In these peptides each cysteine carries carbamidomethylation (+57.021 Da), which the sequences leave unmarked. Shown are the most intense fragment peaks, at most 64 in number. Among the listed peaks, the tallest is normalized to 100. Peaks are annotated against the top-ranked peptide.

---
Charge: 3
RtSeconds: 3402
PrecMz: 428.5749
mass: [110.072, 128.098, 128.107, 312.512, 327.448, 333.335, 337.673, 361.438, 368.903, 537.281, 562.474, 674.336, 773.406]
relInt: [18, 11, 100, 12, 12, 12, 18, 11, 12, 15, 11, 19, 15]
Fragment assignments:
  674.336 y7
  337.673 y7(2+)
  773.406 y8 +V
Best candidate: GALVAVVGPVGCGK - 0.60; or other - 0.40
Measured neutral mass: 1282.703 Da

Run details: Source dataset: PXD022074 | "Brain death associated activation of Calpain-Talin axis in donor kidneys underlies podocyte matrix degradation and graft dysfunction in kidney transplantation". Sampled organism(s): Homo sapiens. The sample: run type: fraction series; material: kidney cortex biopsy, pooled; fraction: gel slice 04. Proteins were digested with trypsin. The experiment used Q Exactive HF as its mass spectrometer.